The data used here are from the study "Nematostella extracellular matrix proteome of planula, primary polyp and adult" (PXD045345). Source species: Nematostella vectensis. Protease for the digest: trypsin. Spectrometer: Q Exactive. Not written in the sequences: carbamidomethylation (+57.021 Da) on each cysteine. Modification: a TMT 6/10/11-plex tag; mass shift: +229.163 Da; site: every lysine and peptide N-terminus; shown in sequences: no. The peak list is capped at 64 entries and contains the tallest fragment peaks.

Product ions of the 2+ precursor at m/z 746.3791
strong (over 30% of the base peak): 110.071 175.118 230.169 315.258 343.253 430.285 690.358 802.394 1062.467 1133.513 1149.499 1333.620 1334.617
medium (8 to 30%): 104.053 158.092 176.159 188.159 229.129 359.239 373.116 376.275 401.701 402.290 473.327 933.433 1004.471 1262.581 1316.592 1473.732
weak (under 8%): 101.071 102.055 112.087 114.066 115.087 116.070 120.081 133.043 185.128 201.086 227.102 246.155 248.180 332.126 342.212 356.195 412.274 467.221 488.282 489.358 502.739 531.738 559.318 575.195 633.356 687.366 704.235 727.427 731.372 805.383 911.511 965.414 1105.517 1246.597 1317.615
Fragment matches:
| m/z | ion |
|---|---|
| 175.12 | y1 +R |
| 246.16 | y2 +A |
| 359.24 | y3 +L |
| 488.28 | y4 +E |
| 559.32 | y5 +A |
| 690.36 | y6 +M |
| 805.38 | y7 +D |
| 965.41 | y8 +C |
| 1062.47 | y9 +P |
| 531.74 | y9^2+ |
| 1149.50 | y10 +S |
| 343.25 | b1 +L |
| 430.29 | b2 +S |
| 687.37 | b4 +PC |
| 802.39 | b5 +D |
| 933.43 | b6 +M |
| 1004.47 | b7 +A |
| 1133.51 | b8 +E |
| 1246.60 | b9 +L |
| 158.09 | y1-NH3 |
| 229.13 | y2-NH3 |
| 342.21 | y3-NH3 |
| 412.27 | b2-H2O |
| 315.26 | a1 |
| 402.29 | a2 |
| 1105.52 | a8 |
| 185.13 | int LA |
| 201.09 | int AE |
| 332.13 | int MAE |
| 373.12 | int PCD |
| 575.20 | int PCDMA |
| 704.24 | int PCDMAE |
| 102.06 | immonium E |
| 104.05 | immonium M |
| 112.09 | immonium R-NH3 |
| 133.04 | immonium C(cam) |
| 230.17 | intact tag |
Proposed sequence: LSPCDMAELAR
ID confidence: 0.99
Modified residues: only the fixed ones | Chemical formula: C59[13C]4H107N16[15N]O20S2 | Theoretical neutral mass: 1490.7424 Da | Matched intensity: 70% | Bond coverage: 10 of 10 | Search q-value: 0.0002 | Species: Nematostella vectensis | Residues whose order the peaks leave open: none